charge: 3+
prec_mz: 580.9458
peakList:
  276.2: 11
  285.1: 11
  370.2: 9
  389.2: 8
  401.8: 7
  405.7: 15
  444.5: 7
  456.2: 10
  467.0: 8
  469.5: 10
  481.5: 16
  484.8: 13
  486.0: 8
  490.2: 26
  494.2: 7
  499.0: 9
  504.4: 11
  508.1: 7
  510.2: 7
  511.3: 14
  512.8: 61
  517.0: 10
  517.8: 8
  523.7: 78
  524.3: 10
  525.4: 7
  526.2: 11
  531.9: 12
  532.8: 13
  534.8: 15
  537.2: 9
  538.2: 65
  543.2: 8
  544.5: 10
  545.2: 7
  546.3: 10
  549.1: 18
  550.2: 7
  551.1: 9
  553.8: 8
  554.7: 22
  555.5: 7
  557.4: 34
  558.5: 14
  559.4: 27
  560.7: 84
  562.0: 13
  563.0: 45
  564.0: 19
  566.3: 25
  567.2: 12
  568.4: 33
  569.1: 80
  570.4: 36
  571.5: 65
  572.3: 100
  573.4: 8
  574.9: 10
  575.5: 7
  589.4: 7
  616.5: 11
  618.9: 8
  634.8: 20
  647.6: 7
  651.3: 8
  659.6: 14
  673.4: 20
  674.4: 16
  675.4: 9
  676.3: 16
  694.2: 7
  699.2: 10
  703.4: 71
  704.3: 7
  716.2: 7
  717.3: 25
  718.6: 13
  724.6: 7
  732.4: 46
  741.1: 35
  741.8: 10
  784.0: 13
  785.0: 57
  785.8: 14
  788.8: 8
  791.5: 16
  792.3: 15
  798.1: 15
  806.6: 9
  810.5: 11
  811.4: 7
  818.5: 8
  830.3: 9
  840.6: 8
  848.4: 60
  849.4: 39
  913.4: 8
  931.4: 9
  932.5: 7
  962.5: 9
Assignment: ATYHEDITHYSYIK, 0.99
Modifications: none | Formula: C80H113N19O25 | Precursor neutral mass: 1739.816 Da | Order taken from the database: S11-Y12
What each peak is: y4 at 510.2 | y5 +Y at 673.4 | y6 +H at 810.5 | y8^2+ +IT at 512.8 | y9^2+ +D at 570.4 | y10^2+ +E at 634.8 | y11^2+ +H at 703.4 | y12^2+ +Y at 785.0 | y12^3+ at 523.7 | y13^3+ +T at 557.4 | b6 at 717.3 | b7 +I at 830.3 | b8 +T at 931.4 | b9^2+ +H at 534.8 | b10^2+ +Y at 616.5 | b12^2+ +SY at 741.1 | b13^2+ +I at 798.1 | b8-H2O at 913.4 | b12-H2O^2+ at 732.4 | b8 isotope at 932.5

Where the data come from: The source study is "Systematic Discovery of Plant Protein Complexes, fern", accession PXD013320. The material is from Ceratopteris richardii. Experimental condition: run type: fraction series; material: frond extract; extract: native extract, size exclusion chromatography. Protein cleavage by trypsin. The instrument used was Orbitrap Fusion. Expect fragment mass errors of up to 0.5 m/z.